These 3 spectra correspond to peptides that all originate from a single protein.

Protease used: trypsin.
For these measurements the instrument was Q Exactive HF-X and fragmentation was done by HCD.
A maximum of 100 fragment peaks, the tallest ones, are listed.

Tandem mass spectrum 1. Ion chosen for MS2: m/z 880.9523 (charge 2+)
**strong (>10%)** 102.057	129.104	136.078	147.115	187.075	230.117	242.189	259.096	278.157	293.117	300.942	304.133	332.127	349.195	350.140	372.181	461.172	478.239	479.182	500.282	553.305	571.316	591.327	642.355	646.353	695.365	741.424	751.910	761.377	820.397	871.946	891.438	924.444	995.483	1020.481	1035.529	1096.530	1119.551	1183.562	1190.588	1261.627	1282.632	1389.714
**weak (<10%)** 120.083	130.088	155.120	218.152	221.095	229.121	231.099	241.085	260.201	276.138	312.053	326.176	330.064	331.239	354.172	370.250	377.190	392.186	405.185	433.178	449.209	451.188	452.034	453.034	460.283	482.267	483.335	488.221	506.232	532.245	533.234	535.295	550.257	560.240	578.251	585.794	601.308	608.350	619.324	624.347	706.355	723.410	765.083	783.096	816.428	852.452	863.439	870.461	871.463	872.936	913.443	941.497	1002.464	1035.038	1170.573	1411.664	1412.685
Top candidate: EELKAAVEANDLEAMK [0.99]
Fragment ions:
129.104  y1-H2O
1261.627  y12
1190.588  y11
871.946  parent-H2O++
259.096  b2
1020.481  y9
1119.551  y10
695.365  y13++
242.189  int. LK
571.316  b5
553.305  b5-H2O
751.910  y14++
147.115  y1
349.195  y3
891.438  y8
642.355  b6
591.327  y5
278.157  y2
372.181  b3
741.424  b7
478.239  y4
820.397  y7
102.057  a1
500.282  b4
1389.714  y13
585.794  b11++
354.172  b3-H2O
624.347  b6-H2O
723.410  b7-H2O
370.250  int. KAAV
231.099  a2
241.085  b2-H2O
130.088  y1-NH3
1170.573  b11
482.267  b4-H2O
1002.464  y9-H2O
706.355  y6
816.428  y15++
229.121  int. VE
870.461  b8
852.452  b8-H2O
Likely also present: EGYEVSTAYDGEEALK [z=2] - b2 187.075, y2 260.201, y3 331.239, b3 350.140, y4 460.283, b4 479.182, b5 578.251, y6 646.353, y7 761.377, y8 924.444, y9 995.483, y10 1096.530, y11 1183.562, y12 1282.632

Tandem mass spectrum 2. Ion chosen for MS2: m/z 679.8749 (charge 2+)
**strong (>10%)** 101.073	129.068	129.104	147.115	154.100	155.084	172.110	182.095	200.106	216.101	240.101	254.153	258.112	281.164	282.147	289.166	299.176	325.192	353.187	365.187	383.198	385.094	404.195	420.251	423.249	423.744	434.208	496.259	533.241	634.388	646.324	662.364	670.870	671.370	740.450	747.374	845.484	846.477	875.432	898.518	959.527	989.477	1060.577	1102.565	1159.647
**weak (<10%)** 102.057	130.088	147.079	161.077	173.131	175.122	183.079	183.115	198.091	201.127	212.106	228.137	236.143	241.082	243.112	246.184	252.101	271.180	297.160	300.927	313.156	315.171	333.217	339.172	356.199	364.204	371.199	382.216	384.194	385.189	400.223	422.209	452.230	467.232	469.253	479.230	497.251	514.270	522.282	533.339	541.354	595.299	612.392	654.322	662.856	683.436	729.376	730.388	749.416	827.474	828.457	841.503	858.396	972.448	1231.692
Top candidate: QAVTNPNTISSVK [0.99]
Fragment ions:
845.484  y8
671.370  parent-NH3++
670.870  parent-H2O++
200.106  b2
299.176  b3
1060.577  y10
172.110  a2
182.095  b2-H2O
420.251  y4
959.527  y9
282.147  b3-NH3
1159.647  y11
147.115  y1
383.198  b4-NH3
216.101  int. TN
281.164  b3-H2O
496.259  b5-H2O
634.388  y6
423.249  y8++
101.073  a1
129.104  y1-H2O
333.217  y3
533.339  y5
183.079  b2-NH3
212.106  int. NP
382.216  b4-H2O
828.457  y8-NH3
201.127  int. VT
130.088  y1-NH3
198.091  int. TN-H2O
183.115  int. VT-H2O
297.160  int. VTN-H2O
514.270  b5
246.184  y2
315.171  int. VTN
173.131  int. VT-CO
271.180  a3
400.223  b4
313.156  int. TNP
827.474  y8-H2O
522.282  y10-NH3++
Likely also present: EQINQTLEDNR [z=2] - y1 175.122, b2 258.112, y2 289.166, b3 371.199, y3 404.195, y4 533.241, y5 646.324, y6 747.374, y7 875.432, y8 989.477, y9 1102.565

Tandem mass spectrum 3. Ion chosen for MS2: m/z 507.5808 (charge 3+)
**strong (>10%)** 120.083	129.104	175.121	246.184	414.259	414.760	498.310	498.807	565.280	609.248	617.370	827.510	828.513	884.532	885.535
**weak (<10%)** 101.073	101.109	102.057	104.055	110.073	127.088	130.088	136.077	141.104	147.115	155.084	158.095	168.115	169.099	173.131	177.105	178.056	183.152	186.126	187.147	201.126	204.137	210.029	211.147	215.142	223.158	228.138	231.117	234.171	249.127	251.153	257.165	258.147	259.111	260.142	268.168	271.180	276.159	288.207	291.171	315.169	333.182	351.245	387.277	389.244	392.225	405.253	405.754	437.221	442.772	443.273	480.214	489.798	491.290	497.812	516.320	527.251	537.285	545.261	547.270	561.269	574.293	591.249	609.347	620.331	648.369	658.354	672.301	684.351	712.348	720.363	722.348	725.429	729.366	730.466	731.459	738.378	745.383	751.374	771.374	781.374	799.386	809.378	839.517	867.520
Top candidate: HIGEAGFSIEM(ox)EGK [0.99]
Fragment ions:
129.104  y1-H2O
120.083  F immonium
565.280  b6
110.073  H immonium
809.378  y7
147.115  y1
101.109  K immonium
722.348  y6
204.137  y2
712.348  b7
223.158  a2
781.374  b8-H2O
251.153  b2
545.261  y5-CH4SO
102.057  E immonium
480.214  y4
745.383  y7-CH4SO
799.386  b8
437.221  b4
591.249  y5-H2O
684.351  a7
104.055  M immonium
658.354  y6-CH4SO
333.182  y3
537.285  a6
130.088  y1-NH3
315.169  y3-H2O
547.270  b6-H2O
Likely also present: KGPLTEVLR [z=2] - y1 175.121, b2 186.126, y2 288.207, y3 387.277, y4 516.320, y5 617.370, b7 725.429, y7 827.510, y8 884.532

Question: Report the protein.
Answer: Chaperone protein DnaK (dnaK, A0AAW9JWT8, Carnobacterium maltaromaticum).

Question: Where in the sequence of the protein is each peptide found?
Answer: QAVTNPNTISSVK (56-68), HIGEAGFSIEMEGK (70-83), EELKAAVEANDLEAMK (541-556).

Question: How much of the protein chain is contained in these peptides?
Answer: 43/610 residues (7%).